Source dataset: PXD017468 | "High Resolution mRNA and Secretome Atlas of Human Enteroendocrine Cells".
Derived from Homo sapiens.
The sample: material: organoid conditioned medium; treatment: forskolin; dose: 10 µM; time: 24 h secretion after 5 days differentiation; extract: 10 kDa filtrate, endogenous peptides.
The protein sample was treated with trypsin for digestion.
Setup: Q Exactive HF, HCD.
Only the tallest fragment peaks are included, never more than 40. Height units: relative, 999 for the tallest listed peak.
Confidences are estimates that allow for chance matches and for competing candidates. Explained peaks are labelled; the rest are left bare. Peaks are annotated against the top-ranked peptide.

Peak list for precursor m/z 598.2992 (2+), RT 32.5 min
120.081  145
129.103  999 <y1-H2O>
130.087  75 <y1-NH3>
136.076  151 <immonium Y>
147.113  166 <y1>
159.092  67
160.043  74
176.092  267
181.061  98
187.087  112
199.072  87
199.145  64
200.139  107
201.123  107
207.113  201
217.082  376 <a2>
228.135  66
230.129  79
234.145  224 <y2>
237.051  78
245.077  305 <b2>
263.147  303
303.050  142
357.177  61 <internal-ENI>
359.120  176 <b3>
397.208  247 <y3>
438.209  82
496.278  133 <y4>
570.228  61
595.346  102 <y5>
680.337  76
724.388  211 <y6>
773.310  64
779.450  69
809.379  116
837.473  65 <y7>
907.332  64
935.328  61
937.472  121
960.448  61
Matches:
1) DENIEVVYSK (99%)
Precursor error: +5.9 ppm; Explained intensity: 54%; Cleavages seen: 8 of 9; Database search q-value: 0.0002; Species: Homo sapiens; Stretches of unproven order: D1-E2